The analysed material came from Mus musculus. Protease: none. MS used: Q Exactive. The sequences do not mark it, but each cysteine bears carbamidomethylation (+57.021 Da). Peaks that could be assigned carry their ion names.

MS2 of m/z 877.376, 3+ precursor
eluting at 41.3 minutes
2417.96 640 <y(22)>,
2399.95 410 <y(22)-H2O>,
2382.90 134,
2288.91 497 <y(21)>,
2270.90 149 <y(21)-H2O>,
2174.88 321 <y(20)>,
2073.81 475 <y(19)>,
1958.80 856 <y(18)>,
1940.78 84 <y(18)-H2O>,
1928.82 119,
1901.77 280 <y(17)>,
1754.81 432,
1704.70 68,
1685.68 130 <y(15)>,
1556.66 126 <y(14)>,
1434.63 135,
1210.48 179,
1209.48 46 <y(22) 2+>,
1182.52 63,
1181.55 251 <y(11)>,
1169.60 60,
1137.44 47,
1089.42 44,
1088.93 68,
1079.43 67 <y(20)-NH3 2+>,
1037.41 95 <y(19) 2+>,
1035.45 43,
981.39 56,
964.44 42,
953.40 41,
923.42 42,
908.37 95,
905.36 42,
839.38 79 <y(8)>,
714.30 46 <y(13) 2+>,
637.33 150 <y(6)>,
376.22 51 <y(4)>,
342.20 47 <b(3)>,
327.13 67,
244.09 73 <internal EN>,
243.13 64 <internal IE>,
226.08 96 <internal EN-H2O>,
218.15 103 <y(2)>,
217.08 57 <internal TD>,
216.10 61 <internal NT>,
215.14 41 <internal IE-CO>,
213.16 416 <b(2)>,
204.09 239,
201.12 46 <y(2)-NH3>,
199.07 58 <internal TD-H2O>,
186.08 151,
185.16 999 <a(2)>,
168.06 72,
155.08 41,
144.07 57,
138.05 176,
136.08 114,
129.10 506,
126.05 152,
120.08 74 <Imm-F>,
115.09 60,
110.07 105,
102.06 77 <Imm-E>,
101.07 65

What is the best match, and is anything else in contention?
VIENTDGSEEEMDARDSDFNGTKA, firm, 99%

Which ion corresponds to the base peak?
At m/z 185.16 the ion is a(2), which denotes the first 2 residues (VI), charge 1+, minus CO.